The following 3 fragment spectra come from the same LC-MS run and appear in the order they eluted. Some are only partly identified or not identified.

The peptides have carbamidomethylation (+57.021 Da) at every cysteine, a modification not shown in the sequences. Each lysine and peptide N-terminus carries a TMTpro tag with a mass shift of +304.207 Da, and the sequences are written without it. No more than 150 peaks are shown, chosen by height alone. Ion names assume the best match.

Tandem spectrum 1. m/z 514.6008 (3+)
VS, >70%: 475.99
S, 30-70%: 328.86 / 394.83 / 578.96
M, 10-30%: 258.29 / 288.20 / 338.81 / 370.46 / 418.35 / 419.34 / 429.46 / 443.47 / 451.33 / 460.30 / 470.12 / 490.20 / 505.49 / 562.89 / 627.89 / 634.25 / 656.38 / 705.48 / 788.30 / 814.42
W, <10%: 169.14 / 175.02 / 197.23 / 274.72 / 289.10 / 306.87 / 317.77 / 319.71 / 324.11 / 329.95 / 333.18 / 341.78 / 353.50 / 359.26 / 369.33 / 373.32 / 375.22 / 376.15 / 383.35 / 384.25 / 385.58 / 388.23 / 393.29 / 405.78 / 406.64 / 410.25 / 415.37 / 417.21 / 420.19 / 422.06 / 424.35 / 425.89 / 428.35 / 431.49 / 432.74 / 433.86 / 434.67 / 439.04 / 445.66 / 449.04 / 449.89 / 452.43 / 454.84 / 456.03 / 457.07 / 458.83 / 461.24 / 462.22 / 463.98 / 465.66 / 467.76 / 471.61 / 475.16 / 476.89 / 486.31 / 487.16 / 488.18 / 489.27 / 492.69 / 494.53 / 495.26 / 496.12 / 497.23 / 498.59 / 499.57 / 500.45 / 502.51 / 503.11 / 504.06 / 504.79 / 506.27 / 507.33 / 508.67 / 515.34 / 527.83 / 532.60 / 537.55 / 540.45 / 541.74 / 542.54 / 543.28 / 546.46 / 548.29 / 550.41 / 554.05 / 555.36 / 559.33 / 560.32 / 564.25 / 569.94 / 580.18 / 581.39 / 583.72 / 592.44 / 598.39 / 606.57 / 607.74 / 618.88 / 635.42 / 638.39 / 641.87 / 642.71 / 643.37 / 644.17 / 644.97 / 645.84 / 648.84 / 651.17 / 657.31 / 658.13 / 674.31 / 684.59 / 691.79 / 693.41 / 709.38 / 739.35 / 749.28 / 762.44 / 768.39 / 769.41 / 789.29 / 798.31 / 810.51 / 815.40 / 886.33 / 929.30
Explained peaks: y2 at 288.20 | y3 at 359.26 | y4 at 460.30 | y5 at 559.33 | y6 at 656.38 | y6^2+ at 328.86 | y8^2+ at 454.84 | b2 at 505.49 | b3 at 634.25 | b4 at 705.48 | b5 at 886.33 | b9^2+ at 627.89 | y7-H3PO4^2+ at 370.46 | b5-H3PO4^2+ at 394.83 | b9-H3PO4^2+ at 578.96 | parent-H2O^3+ at 508.67 | y4 isotope at 461.24 | y5 isotope at 560.32 | y6 isotope at 657.31
Call: AEEAT(ph)PVTALR
How sure: almost certain, 99%

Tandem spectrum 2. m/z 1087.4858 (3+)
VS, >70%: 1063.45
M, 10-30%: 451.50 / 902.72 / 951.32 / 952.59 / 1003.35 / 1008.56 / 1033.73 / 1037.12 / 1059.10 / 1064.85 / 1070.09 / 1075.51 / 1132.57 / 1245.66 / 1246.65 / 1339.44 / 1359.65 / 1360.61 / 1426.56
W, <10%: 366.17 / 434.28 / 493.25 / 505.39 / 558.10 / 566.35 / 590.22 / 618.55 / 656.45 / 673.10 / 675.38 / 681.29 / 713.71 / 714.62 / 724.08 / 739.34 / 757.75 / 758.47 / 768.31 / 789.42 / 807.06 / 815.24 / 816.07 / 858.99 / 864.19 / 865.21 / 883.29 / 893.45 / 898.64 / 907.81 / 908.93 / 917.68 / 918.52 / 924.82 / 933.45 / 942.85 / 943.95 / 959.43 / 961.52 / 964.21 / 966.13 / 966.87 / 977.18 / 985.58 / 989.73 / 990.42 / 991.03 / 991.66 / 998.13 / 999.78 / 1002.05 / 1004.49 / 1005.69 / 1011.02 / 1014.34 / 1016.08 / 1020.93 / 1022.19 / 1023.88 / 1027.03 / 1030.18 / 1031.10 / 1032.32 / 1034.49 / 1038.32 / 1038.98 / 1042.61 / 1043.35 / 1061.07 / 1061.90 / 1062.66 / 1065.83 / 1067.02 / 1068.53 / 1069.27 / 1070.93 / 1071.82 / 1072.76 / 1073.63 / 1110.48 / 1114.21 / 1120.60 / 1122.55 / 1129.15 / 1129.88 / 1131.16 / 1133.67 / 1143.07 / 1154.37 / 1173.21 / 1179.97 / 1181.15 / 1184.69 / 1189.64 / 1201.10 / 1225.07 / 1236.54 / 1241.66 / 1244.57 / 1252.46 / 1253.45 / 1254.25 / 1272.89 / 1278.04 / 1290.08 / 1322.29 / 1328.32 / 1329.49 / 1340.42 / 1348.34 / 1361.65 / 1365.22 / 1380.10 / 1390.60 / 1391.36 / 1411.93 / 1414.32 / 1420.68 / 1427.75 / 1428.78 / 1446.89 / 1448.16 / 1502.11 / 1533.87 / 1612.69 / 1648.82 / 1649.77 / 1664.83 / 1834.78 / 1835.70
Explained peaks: y1 at 451.50 | y2 at 566.35 | y3 at 681.29 | y4 at 768.31 | y8 at 1252.46 | y9 at 1339.44 | y10 at 1426.56 | y10^2+ at 713.71 | y12 at 1612.69 | y14^2+ at 907.81 | y15^2+ at 951.32 | y16^2+ at 1008.56 | y17^2+ at 1064.85 | y22^2+ at 1322.29 | b2 at 505.39 | b3 at 618.55 | b4 at 675.38 | b5 at 789.42 | b7 at 1003.35 | b8 at 1132.57 | b9 at 1245.66 | b10 at 1359.65 | b12 at 1533.87 | b13 at 1648.82 | b15 at 1834.78 | b6 or y15-H3PO4^2+ at 902.72 | b16-H2O^2+ or y6-H3PO4 at 952.59 | b7 isotope at 1004.49 | b8 isotope at 1133.67 | b9 isotope at 1246.65 | y8 isotope at 1253.45 | y9 isotope at 1340.42 | b10 isotope at 1360.61 | y10 isotope at 1427.75 | b13 isotope at 1649.77 | b15 isotope at 1835.70
Call: EALGNLTELNSSDGESSSDS(ph)DSDDK
How sure: more likely than not, 80%
Could also be: EALGNLTELNSSDGESSS(ph)DSDSDDK - less likely, 15%
Same sequence; the site is what is uncertain.

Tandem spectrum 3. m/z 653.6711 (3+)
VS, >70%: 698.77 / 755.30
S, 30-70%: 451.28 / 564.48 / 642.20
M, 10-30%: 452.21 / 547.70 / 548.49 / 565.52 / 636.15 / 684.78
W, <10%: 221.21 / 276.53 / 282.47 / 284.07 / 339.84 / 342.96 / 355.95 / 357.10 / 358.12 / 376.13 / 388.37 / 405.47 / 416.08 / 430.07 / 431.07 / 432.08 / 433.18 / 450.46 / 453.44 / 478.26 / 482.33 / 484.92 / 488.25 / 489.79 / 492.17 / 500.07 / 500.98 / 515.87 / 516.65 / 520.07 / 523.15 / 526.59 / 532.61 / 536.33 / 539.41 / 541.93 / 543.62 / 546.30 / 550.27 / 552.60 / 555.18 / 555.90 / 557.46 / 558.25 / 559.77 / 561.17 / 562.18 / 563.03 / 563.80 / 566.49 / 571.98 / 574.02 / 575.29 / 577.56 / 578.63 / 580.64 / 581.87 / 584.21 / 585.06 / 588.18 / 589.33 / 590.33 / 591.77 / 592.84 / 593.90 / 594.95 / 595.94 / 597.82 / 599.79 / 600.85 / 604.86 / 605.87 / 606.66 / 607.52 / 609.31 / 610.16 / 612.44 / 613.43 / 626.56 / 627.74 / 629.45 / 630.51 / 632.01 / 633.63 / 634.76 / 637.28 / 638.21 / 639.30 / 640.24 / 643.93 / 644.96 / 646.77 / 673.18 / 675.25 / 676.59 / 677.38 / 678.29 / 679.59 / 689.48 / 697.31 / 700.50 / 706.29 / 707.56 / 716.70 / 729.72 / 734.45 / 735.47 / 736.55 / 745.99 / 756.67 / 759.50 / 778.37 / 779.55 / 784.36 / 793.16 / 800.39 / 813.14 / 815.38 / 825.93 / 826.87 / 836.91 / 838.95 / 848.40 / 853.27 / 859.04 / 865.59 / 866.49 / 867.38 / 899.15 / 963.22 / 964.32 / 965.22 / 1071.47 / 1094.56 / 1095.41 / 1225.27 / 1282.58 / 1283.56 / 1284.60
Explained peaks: y1 at 451.28 | y2 at 564.48 | y4 at 734.45 | y8^2+ at 591.77 | b6^2+ at 482.33 | b7^2+ at 547.70 | b9^2+ at 642.20 | b10^2+ at 698.77 | b11^2+ at 755.30 | b9-H3PO4^2+ at 592.84 | y1 isotope at 452.21 | y2 isotope at 565.52
Call: AS(ph)SFADMMGILK
How sure: more likely than not, 65%
Could also be: ASS(ph)FADMMGILK - less likely, 35%
Same sequence; the site is what is uncertain.

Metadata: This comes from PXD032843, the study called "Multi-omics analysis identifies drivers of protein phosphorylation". The specimen is from Mus musculus. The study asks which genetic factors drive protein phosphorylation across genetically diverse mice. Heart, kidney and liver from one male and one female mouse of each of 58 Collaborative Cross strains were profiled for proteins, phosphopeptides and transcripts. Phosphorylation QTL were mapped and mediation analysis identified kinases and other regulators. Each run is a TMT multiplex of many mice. Conditions of this sample: strain: Collaborative Cross strains (mixed in multiplex); material: kidney; treatment: fasted 6 hours; extract: Fe-NTA phosphopeptide enrichment; multiplexed samples: male and female mice of 58 Collaborative Cross strains plus pooled reference. The sample was digested using trypsin. Tandem mass spectra were obtained by CID. Low-resolution MS/MS; allow 0.5 m/z on fragment masses.